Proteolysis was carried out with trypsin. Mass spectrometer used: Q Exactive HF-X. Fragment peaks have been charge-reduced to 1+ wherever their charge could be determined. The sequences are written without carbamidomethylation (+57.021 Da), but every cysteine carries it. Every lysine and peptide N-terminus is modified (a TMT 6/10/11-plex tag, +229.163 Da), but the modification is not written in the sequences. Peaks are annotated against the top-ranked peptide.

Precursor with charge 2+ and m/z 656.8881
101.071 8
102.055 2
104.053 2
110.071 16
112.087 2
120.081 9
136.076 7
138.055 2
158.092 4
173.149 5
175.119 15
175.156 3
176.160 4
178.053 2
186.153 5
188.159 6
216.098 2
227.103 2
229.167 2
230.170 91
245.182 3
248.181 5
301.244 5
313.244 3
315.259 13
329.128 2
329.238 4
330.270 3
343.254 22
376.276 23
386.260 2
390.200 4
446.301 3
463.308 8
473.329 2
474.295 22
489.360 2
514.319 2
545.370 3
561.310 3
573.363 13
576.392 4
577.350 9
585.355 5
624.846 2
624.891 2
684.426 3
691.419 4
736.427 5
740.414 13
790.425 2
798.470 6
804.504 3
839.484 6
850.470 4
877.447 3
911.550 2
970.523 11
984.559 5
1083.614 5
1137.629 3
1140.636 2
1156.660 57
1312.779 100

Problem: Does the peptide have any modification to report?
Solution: Modifications to report: none.

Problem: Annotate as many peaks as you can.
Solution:
| m/z | ion |
|---|---|
| 376.28 | y1 |
| 463.31 | y2 |
| 577.35 | y3 |
| 740.41 | y4 |
| 839.48 | y5 |
| 970.52 | y6 |
| 343.25 | b1 |
| 474.30 | b2 |
| 573.36 | b3 |
| 736.43 | b4 |
| 850.47 | b5 |
| 315.26 | a1 |
| 446.30 | a2 |
| 545.37 | a3 |
| 104.05 | imm. M |
| 136.08 | imm. Y |
| 230.17 | cleaved tag |

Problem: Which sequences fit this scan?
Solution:
- LMVYNSK 99%

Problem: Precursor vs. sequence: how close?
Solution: Theoretical m/z = 656.8886, thus error = -0.8 ppm.